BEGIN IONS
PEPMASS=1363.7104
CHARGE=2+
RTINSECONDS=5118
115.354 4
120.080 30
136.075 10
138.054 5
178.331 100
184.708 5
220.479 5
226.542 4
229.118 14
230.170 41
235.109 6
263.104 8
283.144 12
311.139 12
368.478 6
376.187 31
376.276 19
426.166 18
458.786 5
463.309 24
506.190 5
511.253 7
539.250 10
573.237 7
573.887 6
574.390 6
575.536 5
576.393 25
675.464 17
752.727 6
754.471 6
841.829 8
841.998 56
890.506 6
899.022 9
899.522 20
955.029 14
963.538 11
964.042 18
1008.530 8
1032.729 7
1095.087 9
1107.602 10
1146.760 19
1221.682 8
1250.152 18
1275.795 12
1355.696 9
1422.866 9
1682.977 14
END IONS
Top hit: IDFYFDENPYFENK[+229.1629]VLSK[+229.1629]
Conf.: 0.99
Next best: nothing close
Modified residues: a TMT 6/10/11-plex tag on K14 and a TMT 6/10/11-plex tag on K18
Molecular formula: C124[13C]8H190N24[15N]2O36
Calculated mass: 2725.4045 Da
Matched intensity: 66%
Backbone bonds with an ion: 14 of 17
Order not fixed by the main ion series: I1-D2, F5-D6, P9-Y10
Fragment matches:
immonium F 120.080
immonium Y 136.075
b2 229.118
whole tag 230.170
internal DF-CO 235.109
internal DF 263.104
internal FY-CO 283.144
internal FY 311.139
b3 376.187
y1 376.276
internal DFY 426.166
y2 463.309
internal FDEN 506.190
a4 511.253
b4 539.250
internal DFYF 573.237
y3 576.393
y4 675.464
y10++ 841.998
y11-NH3++ 890.506
y11++ 899.022
y12-NH3++ 955.029
y12++ 963.538
y12++ M+1 964.042
internal PYFENK[+229.1629] 1008.530
y5 1032.729
y6 1146.760
y7 1275.795
y8 1422.866
y10 1682.977

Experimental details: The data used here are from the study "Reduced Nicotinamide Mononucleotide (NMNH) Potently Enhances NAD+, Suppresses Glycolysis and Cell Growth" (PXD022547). organism=Homo sapiens. Proteins extracted in 8 M urea, reduced, alkylated, trypsin digested 14 h, TMT sixplex labelled, pooled, desalted, HPLC fractionated; nano-LC-MS/MS on Orbitrap Fusion Lumos in data-dependent acquisition. Conditions of this sample: material: cultured cells. The digesting enzyme was trypsin. The peptide ions were fragmented by HCD; the mass spectrometer was Orbitrap Fusion Lumos.